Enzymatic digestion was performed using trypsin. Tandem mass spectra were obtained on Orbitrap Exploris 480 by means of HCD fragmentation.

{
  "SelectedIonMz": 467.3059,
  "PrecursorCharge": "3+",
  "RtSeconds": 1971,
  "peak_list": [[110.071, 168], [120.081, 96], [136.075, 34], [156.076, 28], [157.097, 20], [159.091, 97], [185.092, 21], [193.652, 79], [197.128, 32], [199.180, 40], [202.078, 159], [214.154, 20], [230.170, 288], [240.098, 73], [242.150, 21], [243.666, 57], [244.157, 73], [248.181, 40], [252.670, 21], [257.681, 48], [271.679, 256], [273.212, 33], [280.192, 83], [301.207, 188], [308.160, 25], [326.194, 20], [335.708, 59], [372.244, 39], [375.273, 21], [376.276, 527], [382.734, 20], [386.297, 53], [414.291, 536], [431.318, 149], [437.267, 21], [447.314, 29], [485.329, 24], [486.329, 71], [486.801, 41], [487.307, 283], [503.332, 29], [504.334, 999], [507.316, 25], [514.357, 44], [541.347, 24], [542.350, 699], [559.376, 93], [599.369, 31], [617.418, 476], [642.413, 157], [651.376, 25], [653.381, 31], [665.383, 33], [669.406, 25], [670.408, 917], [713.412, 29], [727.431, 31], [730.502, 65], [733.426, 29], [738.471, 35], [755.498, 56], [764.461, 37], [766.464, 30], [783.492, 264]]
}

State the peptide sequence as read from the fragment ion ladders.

The 3+ precursor ion, m/z 467.3059, has neutral mass 1398.896 Da.

y series from the C-terminal end, starting value H2O + H+ (19.018):
y1 376.276: +357.258 = K(+229.16)
y2 504.334: +128.058 = Q
y3 617.418: +113.084 = L/I
y4 730.502: +113.084 = L/I
The whole peptide (MH+) lies 669.40 above the last y ion, matching residues left unassigned

The b ladder begins at 1.007 (a proton) and is read from the N-terminus:
b1 301.207: +300.200 = A with the terminal +229.16
b2 414.291: +113.084 = L/I
b3 542.350: +128.059 = Q
b4 670.408: +128.058 = Q
b5 783.492: +113.084 = L/I
From: last b ion; to: whole peptide (MH+ - H2O); difference: 598.40 = residues left unassigned

The matching sequence is (tmt)-AIQQLIQK(tmt), which has a calculated mass of 1398.896 Da. The steps do not tell L from I, so the letters chosen there are not shown by the ladders.

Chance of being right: 0.99
Annotation:
y1 +K(tmt): 376.276
y2 +Q: 504.334
y2^2+: 252.670
y3 +I: 617.418
y4 +L: 730.502
b1 +(tmt)-A: 301.207
b2 +I: 414.291
b3 +Q: 542.350
b4 +Q: 670.408
b5 +L: 783.492
y2-NH3: 487.307
y2-NH3^2+: 244.157
b4-NH3: 653.381
b5-NH3: 766.464
a1: 273.212
a2: 386.297
a3: 514.357
a4: 642.413
a5: 755.498
int. IQ-CO: 214.154
int. IQ: 242.150
whole tag: 230.170